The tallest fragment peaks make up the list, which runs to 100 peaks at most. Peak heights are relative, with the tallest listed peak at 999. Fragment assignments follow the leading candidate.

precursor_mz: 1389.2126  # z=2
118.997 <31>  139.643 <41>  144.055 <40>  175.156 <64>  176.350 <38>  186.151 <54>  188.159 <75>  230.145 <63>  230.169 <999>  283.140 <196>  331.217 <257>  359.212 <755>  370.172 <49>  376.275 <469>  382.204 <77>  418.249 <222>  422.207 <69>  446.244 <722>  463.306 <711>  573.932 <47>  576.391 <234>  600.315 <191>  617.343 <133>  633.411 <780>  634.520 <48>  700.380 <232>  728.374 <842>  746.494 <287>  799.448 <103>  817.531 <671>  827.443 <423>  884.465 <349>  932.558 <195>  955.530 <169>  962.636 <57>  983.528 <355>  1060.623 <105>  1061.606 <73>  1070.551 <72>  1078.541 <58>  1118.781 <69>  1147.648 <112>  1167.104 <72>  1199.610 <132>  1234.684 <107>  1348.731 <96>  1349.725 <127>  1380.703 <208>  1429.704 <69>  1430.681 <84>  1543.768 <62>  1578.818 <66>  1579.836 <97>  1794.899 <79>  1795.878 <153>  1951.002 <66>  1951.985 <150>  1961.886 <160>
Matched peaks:
230.17  intact tag
283.14  int(PGQ)
331.22  a1
359.21  b1
370.17  int(SPGQ)
376.28  y1
382.20  int(PGQV)
418.25  a2
446.24  b2
463.31  y2
576.39  y3
600.32  b4
633.41  y4
700.38  a5
728.37  b5
746.49  y5
799.45  a6
817.53  y6
827.44  b6
884.47  b7
932.56  y7
983.53  b8
1060.62  y8
1070.55  b9
1147.65  y9
1199.61  b10
1234.68  y10
1348.73  y11
1349.73  y11 iso1
1380.70  prec-NH3^2
1429.70  b12
1578.82  y13
1794.90  y15
Peptide call: [TMT6plex]-ESPGQVGVSETENSSQDALGLSK[TMT6plex] - confident, 99%
Mods: a TMT 6/10/11-plex tag on the N-terminus and a TMT 6/10/11-plex tag on K23
Formula: C110[13C]8H195N29[15N]2O45
Calculated monoisotopic mass: 2776.4132 Da
Error: -0.9 ppm
Bonds covered: 20 of 22
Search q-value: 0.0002
Observed mass: 2776.411 Da

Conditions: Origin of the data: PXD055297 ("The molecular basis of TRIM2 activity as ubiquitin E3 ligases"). Species listed for the study: Homo sapiens and Mus musculus. Experimental condition: method: TMT isobaric labelling, high pH reversed-phase fractionation, nanoLC-MS/MS DDA; fraction: fraction 7. Protein cleavage by trypsin. Acquired with HCD fragmentation.